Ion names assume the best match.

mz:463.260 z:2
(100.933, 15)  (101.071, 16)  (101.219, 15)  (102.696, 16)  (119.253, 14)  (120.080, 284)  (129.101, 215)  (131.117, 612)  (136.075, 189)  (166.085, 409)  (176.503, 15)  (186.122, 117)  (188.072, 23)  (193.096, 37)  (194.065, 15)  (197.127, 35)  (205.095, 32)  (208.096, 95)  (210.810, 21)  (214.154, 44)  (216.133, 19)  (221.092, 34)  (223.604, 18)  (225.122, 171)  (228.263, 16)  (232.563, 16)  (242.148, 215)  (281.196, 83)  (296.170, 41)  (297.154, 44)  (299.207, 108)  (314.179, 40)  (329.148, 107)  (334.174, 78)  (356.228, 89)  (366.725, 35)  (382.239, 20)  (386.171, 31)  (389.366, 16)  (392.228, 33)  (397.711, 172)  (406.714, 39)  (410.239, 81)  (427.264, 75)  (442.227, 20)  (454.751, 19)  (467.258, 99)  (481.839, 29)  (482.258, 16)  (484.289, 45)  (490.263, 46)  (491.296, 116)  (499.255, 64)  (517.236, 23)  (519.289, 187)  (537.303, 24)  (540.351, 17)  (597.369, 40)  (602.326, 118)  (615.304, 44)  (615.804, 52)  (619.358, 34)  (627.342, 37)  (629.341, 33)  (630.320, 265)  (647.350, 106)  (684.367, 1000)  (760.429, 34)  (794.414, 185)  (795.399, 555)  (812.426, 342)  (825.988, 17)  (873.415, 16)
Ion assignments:
| m/z | ion |
|---|---|
| 166.085 | y1 +F |
| 329.148 | y2 +Y |
| 386.171 | y3 +G |
| 499.255 | y4 +L |
| 627.342 | y5 +K |
| 314.179 | y5++ |
| 684.367 | y6 +G |
| 812.426 | y7 +Q |
| 406.714 | y7++ |
| 242.148 | b2 +LQ |
| 427.264 | b4 +GK |
| 540.351 | b5 +L |
| 597.369 | b6 +G |
| 760.429 | b7 +Y |
| 334.174 | y6-NH3++ |
| 795.399 | y7-NH3 |
| 225.122 | b2-NH3 |
| 410.239 | b4-NH3 |
| 214.154 | a2 |
| 454.751 | precursor-NH3++ |
| 186.122 | GK internal |
| 193.096 | GY-CO internal |
| 221.092 | GY internal |
| 299.207 | GKL internal |
| 356.228 | GKLG internal |
| 101.071 | imm Q |
| 120.080 | imm F |
| 136.075 | imm Y |
Match: LQGKLGYF (confidence 0.99)
Elemental formula: C45H68N10O11; Calculated mass: 924.5069 Da; Protein: 3-hydroxyisobutyryl-CoA hydrolase, mitochondrial (HIBCH, Q6NVY1); Protein positions: 187-194; Protein's organism: Homo sapiens; Order not shown by the fragments: none

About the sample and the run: Organism of origin: Homo sapiens. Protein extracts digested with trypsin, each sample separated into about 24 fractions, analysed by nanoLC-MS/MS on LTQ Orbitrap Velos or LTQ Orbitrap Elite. Fragmentation | HCD.